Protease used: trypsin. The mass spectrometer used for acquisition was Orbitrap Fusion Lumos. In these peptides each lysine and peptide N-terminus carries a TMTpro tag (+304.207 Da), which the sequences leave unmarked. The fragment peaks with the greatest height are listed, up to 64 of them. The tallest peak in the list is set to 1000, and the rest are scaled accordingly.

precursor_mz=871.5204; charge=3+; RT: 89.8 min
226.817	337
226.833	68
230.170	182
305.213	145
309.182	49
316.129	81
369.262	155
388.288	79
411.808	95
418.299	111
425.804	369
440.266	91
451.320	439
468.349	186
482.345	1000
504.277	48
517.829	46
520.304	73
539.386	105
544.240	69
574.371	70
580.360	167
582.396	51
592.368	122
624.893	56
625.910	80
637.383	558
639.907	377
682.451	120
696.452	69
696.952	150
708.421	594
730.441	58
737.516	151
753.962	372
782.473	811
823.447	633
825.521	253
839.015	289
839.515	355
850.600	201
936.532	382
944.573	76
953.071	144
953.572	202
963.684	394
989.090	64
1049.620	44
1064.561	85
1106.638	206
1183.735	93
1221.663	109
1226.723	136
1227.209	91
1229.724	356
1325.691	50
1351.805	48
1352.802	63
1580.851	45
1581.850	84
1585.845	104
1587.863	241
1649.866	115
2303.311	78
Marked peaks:
451.32 y1
580.36 y2
637.38 y3
708.42 y4
823.45 y5
936.53 y6
1049.62 y7
1106.64 y8
1221.66 y9
1649.87 y12
737.52 b1
369.26 b1²⁺
850.60 b2
425.80 b2²⁺
963.68 b3
482.35 b3²⁺
639.91 b5²⁺
696.45 b6²⁺
753.96 b7²⁺
782.47 b8²⁺
839.02 b9²⁺
953.07 b11²⁺
316.13 int(PW(+31.99))
544.24 int(PW(+31.99)ID)
305.21 whole tag
839.52 b9²⁺ M+1
953.57 b11²⁺ M+1
Proposed peptide: KLLPW(+31.99)IDGLLDAGEK - high
Modified residues: dioxidation on W5
Chemical formula: C102[13C]21H201N21[15N]6O33
Bonds covered: 13 of 14
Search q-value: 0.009
Measured neutral mass: 2611.539 Da